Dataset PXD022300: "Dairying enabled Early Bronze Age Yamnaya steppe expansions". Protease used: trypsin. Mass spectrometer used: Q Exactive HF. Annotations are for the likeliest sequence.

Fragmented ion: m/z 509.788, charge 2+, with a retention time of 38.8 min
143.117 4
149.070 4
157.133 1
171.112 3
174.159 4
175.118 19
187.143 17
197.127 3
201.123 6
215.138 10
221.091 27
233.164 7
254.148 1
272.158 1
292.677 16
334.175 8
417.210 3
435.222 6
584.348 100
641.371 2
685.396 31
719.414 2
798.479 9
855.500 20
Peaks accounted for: 175.118 is y1 +R, 584.348 is y5, 292.677 is y5++, 685.396 is y6 +T, 798.479 is y7 +L, 855.500 is y8 +G, 221.091 is b2 +YG, 334.175 is b3 +L, 435.222 is b4 +T, 417.210 is b4-H2O, 143.117 is GL-CO internal, 171.112 is GL internal, 187.143 is LT-CO internal, 197.127 is LT-H2O internal, 215.138 is LT internal, 254.148 is GLT-H2O internal, 272.158 is GLT internal
Sequences that fit:
* YGLTPQALR [99%]
Theoretical neutral mass: 1017.5607 Da; Matched intensity: 91%; Precursor neutral mass: 1017.561 Da